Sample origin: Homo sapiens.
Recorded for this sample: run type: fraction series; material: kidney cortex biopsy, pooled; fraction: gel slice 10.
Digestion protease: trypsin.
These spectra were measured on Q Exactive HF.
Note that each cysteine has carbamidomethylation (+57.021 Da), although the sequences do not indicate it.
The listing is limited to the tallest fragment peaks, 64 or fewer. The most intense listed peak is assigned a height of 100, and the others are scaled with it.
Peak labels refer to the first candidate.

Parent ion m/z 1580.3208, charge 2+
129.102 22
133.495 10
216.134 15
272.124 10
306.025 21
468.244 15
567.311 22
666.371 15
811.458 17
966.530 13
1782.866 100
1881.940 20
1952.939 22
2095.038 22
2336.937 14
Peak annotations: y(9) = 811.458, y(22) = 1782.866, y(23) = 1881.940, y(26) = 2095.038, b(3) = 272.124, b(10) = 966.530, int SK = 216.134, int PVEAA = 468.244, int PVEAAV = 567.311
Proposed peptides:
#1 [Acetyl]-AASKPVEAAVVAAAVPSSGSGVGGGGTAGPGTGGLPR	low
Observed mass: 3158.627 Da